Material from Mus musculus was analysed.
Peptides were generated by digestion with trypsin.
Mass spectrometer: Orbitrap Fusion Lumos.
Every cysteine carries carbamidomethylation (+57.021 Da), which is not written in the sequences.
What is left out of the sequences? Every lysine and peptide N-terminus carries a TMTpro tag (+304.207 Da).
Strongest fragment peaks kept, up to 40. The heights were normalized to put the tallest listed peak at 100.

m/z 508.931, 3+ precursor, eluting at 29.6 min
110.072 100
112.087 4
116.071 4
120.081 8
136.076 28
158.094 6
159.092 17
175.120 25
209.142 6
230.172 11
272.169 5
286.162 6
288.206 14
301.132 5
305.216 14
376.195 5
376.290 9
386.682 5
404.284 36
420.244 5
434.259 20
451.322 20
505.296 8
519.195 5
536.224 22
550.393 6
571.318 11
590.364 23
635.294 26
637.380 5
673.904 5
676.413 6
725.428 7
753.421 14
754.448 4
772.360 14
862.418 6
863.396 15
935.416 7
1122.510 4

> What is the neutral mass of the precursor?
M = (m/z − 1.00728) × 3 = 1523.771 Da.

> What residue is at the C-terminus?
Arginine (R)

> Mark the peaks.
y1 +R 175.120, y3 +SN 376.195, y4 +C 536.224, y5 +V 635.294, y6 +H 772.360, y6^2+ 386.682, y7 +Y 935.416, b1 +V 404.284, b2 +W 590.364, b3 +Y 753.421, y1-NH3 158.094, y4-NH3 519.195, a1 376.290, a3 725.428, internal-YH 301.132, imm. H 110.072, imm. R-NH3 112.087, imm. Y 136.076, imm. W 159.092, tag ion 305.216

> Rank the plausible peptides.
VWYHVCSNR (near certain, 99%)

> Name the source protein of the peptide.
ATP-dependent RNA helicase DDX1 (Ddx1, Q91VR5), residues 626 to 634.

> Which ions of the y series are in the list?
y1, y3, y4, y5, y6 and y7.

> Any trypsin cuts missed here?
The peptide contains none.